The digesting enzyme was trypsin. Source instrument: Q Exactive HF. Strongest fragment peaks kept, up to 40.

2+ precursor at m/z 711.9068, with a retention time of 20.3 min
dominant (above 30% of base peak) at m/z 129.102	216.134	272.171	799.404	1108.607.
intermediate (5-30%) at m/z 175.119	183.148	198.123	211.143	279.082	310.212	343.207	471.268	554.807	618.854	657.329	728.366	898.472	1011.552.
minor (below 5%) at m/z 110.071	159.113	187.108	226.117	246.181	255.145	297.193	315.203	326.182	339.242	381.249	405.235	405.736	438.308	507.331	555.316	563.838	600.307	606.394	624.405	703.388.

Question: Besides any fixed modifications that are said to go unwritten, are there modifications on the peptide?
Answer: No, there is none to report.

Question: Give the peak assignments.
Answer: 175.119 (y1); 343.207 (y3); 471.268 (y4); 600.307 (y5); 657.329 (y6); 728.366 (y7); 799.404 (y8); 898.472 (y9); 1011.552 (y10); 1108.607 (y11); 554.807 (y11(2+)); 618.854 (y12(2+)); 187.108 (b2); 315.203 (b3); 624.405 (b6); 326.182 (y3-NH3); 297.193 (b3-H2O); 507.331 (b5-H2O); 606.394 (b6-H2O); 159.113 (a2); 703.388 (prec-NH3(2+)); 183.148 (PL-CO internal); 198.123 (QP-CO internal); 211.143 (PL internal); 216.134 (SK internal); 226.117 (QP internal); 310.212 (PLV internal); 381.249 (PLVA internal); 438.308 (KPLV internal)

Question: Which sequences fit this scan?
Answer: VSKPLVAAGEQPAR, secure